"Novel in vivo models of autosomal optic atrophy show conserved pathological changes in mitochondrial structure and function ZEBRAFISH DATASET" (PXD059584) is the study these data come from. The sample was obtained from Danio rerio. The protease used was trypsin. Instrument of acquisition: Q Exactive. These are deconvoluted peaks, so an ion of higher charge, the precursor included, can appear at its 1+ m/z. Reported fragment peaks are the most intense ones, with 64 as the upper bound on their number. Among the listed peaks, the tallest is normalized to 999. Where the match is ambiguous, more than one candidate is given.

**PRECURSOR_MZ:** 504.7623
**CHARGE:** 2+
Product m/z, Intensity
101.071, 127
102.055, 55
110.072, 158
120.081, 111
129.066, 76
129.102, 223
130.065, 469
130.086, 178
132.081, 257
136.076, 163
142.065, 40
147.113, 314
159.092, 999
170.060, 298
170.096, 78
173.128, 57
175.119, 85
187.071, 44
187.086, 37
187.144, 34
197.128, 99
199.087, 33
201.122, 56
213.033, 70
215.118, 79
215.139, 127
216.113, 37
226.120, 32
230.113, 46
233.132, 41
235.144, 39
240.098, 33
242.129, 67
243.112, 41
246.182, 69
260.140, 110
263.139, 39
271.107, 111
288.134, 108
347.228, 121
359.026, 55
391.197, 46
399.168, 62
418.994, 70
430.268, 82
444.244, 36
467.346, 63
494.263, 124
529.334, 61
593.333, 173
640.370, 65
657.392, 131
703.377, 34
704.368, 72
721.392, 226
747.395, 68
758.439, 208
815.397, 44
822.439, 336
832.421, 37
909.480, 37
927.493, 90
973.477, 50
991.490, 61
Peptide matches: {"WTQVM(ox)TVK": "secure"}
Mods: oxidation on M5
Molecular formula: C45H73N11O13S
Calculated monoisotopic mass: 1007.5110 Da
Mass error: -0.9 ppm
Bonds covered: 7 of 7
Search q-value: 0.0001
Organism: Danio rerio
Precursor neutral mass: 1007.510 Da
Fragment ions: 101.071: Q immonium; 129.102: y1-18; 130.086: y1-17; 147.113: y1; 159.092: W immonium; 246.182: y2; 260.140: a2; 288.134: b2; 347.228: y3; 399.168: b3-17; 430.268: y4-64; 494.263: y4; 529.334: y5-64; 593.333: y5; 657.392: y6-64; 703.377: y6-18; 704.368: y6-17; 721.392: y6; 758.439: y7-64; 822.439: y7